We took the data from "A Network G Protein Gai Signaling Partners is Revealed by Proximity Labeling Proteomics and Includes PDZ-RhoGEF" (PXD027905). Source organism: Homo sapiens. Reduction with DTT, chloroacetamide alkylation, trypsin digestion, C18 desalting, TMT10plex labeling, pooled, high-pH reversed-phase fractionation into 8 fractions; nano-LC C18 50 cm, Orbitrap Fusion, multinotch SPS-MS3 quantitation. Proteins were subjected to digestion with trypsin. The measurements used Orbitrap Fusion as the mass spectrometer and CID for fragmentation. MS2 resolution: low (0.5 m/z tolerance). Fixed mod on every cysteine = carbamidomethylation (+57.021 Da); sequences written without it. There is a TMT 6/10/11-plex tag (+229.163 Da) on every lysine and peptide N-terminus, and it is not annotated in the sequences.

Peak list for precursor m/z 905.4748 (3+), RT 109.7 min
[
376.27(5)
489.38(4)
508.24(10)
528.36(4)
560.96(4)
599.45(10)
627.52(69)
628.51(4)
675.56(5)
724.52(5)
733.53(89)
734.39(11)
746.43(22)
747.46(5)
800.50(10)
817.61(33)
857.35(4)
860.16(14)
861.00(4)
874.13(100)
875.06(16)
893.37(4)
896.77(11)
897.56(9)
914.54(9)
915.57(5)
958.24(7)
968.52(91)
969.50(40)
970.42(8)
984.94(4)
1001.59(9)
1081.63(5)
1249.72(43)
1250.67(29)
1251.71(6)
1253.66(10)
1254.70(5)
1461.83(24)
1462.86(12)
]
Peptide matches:
* NLAAFPASHDPDPAIPAPTATPSAR (0.90)
Molecular formula: C118[13C]4H189N32[15N]O37
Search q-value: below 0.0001
Organism: Homo sapiens
Observed mass: 2713.403 Da
Order not shown by the fragments: N1-A3, P6-A7, H9-D10, P11-D12, P13-A14, P16-A17, P18-R25
Annotated peaks: 528.36: b3, 599.45: b4, 627.52: b10 2+, 724.52: b12-H2O 2+, 733.53: b12 2+, 746.43: b5, 747.46: b5 13C, 800.50: y8, 817.61: b14 2+, 857.35: y17 2+, 874.13: b15 2+, 914.54: b7, 915.57: b7 13C, 958.24: b17 2+, 968.52: y10, 969.50: y10 13C, 984.94: y20 2+, 1001.59: b8, 1081.63: y11, 1249.72: y13, 1250.67: y13 13C, 1253.66: b10, 1254.70: b10 13C, 1461.83: y15, 1462.86: y15 13C